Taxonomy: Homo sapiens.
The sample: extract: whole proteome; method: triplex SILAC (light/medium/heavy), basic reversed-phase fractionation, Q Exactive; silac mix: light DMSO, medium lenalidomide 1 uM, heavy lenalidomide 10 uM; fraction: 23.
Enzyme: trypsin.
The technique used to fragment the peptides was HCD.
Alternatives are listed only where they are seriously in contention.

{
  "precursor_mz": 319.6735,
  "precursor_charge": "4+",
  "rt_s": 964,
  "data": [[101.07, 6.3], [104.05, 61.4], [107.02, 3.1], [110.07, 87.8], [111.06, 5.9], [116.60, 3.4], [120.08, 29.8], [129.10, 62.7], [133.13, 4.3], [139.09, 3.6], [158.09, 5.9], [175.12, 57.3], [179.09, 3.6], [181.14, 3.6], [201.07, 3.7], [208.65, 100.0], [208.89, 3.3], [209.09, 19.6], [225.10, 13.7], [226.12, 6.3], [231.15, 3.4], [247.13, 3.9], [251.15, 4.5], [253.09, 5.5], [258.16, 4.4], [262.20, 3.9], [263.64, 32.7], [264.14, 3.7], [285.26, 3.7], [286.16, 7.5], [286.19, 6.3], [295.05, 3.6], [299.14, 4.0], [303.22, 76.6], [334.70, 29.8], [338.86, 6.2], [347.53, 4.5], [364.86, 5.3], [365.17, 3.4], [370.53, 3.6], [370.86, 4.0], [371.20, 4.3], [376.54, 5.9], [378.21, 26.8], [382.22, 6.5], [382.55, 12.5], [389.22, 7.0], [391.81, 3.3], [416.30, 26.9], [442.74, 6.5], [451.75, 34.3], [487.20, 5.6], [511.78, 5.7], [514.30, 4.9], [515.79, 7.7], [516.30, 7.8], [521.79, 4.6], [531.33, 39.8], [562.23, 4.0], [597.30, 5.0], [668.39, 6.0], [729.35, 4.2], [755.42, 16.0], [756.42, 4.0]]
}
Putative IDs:
  MNKFSHDLKR | 0.99
Monoisotopic mass: 1274.6554 Da; Precursor error: +7.4 ppm; Matched intensity: 69%; Organism: Homo sapiens; Stretches of unproven order: none
Fragment matches:
104.05,imm M
110.07,imm H
120.08,imm F
158.09,y1-NH3
175.12,y1
208.65,y3++
225.10,internal-SH
253.09,internal-HD
286.19,y2-NH3
303.22,y2
334.70,y5++
378.21,y6++
382.22,y9+++
416.30,y3
442.74,y7-H2O++
451.75,y7++
487.20,internal-FSHD
514.30,y4-NH3
515.79,y8++
531.33,y4
668.39,y5
755.42,y6